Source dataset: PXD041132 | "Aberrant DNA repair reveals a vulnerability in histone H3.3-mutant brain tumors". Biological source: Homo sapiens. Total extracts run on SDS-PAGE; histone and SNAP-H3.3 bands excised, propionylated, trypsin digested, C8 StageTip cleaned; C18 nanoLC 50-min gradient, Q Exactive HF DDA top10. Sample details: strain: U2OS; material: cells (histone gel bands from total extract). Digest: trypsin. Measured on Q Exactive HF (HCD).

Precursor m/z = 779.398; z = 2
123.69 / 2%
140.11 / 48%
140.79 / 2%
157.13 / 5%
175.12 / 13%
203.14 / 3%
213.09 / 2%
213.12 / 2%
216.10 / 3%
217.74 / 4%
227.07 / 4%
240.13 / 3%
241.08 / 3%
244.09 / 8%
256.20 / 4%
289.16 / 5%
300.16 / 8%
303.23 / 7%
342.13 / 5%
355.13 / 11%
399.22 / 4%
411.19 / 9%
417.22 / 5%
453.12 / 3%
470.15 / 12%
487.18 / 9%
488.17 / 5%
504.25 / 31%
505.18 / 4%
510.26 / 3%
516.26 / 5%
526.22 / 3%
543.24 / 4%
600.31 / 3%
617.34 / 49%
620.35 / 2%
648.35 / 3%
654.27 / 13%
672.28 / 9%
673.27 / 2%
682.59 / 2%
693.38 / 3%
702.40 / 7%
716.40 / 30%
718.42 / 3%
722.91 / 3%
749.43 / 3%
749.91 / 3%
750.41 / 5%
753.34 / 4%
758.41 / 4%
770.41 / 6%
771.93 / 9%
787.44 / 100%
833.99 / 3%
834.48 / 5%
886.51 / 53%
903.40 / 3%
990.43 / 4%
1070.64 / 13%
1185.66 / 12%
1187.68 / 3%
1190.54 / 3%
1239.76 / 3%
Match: EDQDK[Propionyl]VAVLSQNR, good
Formula: C64H108N20O25
From protein: Acetyl-CoA acetyltransferase, cytosolic (ACAT2, Q9BWD1)
Taxon: Homo sapiens
Observed mass: 1556.781 Da
Assignments: 175.12 y1, 289.16 y2, 417.22 y3, 504.25 y4, 617.34 y5, 716.40 y6, 787.44 y7, 886.51 y8, 1070.64 y9, 1185.66 y10, 672.28 b5, 600.31 y5-NH3, 770.41 y7-NH3, 227.07 b2-H2O, 355.13 b3-H2O, 470.15 b4-H2O, 654.27 b5-H2O, 753.34 b6-H2O, 216.10 SQ internal, 244.09 DQ internal, 300.16 DK[Propionyl] internal, 399.22 DK[Propionyl]V internal, 543.24 DQDK[Propionyl] internal